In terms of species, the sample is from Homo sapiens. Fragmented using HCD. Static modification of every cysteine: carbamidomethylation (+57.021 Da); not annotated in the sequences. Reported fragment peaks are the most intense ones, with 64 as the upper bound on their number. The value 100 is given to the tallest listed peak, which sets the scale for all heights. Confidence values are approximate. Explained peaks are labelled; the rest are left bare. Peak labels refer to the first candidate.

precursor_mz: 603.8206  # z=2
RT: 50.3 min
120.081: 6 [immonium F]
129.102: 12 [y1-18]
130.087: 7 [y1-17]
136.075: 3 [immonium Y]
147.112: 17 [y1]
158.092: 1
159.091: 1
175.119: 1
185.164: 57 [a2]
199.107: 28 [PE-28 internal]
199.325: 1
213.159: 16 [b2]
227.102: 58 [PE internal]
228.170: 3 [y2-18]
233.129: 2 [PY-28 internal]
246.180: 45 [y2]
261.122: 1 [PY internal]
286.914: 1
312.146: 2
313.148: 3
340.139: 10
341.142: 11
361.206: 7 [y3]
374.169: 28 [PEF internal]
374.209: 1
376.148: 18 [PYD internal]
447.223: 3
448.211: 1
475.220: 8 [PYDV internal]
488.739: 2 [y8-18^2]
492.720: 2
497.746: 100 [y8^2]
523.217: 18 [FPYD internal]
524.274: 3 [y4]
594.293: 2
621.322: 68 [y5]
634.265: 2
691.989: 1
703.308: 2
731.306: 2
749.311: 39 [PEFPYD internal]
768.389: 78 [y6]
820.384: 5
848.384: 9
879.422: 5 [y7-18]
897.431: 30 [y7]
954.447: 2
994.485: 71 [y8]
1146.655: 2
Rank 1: VLPEFPYDVK
Certainty: 99%
PTMs: none | Elemental formula: C59H87N11O16 | Theoretical neutral mass: 1205.6332 Da | Share of listed intensity explained: 92% | Cleavages seen: 8 of 9 | From protein: Sterile alpha motif domain-containing protein 3 (SAMD3, Q8N6K7) | Organism: Homo sapiens